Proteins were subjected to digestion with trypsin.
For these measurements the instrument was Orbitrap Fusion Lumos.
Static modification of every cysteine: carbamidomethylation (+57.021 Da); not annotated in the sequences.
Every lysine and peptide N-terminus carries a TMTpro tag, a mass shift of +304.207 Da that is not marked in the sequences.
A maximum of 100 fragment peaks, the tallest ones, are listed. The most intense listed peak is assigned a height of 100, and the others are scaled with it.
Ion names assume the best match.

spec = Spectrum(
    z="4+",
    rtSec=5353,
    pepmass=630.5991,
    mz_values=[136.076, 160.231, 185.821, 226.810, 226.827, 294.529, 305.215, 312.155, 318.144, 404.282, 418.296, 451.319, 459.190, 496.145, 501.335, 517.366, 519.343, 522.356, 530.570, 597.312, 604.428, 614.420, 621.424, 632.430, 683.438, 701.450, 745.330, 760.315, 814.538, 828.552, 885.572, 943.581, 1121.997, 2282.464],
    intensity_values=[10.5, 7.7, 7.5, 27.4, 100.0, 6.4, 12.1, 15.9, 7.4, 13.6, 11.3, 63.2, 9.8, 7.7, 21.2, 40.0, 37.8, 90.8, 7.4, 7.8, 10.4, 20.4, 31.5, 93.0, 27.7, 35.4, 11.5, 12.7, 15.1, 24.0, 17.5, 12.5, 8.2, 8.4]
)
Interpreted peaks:
* 451.319 = y1 +K
* 522.356 = y2 +A
* 621.424 = y3 +V
* 418.296 = b1 +L
* 519.343 = b2 +T
* 632.430 = b3 +I
* 828.552 = b5 +PV
* 943.581 = b6 +D
* 501.335 = b2-H2O
* 614.420 = b3-H2O
* 604.428 = a3
* 312.155 = int. PVD
* 305.215 = intact tag
Call: LTIPVDMATEFM[Oxidation]TQVAK
Estimated confidence: toss-up, 60%
Also possible: LTIPVDM[Oxidation]ATEFMTQVAK (toss-up, 40%)
Measured neutral mass: 2518.367 Da